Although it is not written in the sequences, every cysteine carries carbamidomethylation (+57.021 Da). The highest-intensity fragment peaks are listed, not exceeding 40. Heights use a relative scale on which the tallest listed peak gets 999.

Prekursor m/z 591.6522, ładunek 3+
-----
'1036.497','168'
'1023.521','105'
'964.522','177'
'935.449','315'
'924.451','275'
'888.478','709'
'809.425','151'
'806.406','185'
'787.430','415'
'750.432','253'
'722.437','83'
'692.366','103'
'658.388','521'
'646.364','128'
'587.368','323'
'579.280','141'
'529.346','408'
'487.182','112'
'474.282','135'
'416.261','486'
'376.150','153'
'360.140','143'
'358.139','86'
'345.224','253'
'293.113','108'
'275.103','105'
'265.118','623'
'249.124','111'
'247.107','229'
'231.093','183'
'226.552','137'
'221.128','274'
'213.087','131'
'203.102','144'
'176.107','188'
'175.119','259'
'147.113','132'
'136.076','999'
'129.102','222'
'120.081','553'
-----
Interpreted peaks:
  175.119 y1 +R
  646.364 y5
  809.425 y6 +Y
  924.451 y7 +D
  1023.521 y8 +V
  474.282 b4
  587.368 b5 +I
  750.432 b6 +Y
  964.522 b8 +VD
  722.437 a6
  120.081 Imm-F
  136.076 Imm-Y
Putative peptide: RFGIIYVDYNTQKR
ID confidence: confident
Modified residues: none | Formula: C81H125N23O22 | Calculated monoisotopic mass: 1771.9370 Da | Mass error: -1.2 ppm | Bonds covered: 7 of 13 | Measured neutral mass: 1771.935 Da
Looks chimeric with: EYTEEIAGIR (2+, m/z 590.80): b2 293.113, y3 345.224, y4 416.261, y5 529.346, y6 658.388, y7 787.430, y8 888.478

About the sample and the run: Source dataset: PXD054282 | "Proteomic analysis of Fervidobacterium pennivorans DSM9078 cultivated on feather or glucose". The analysed material came from Fervidobacterium pennivorans DSM 9078. Sample conditions: strain: DSM 9078; genome: CP003260. The protease used was trypsin. The data come from Orbitrap Exploris 480.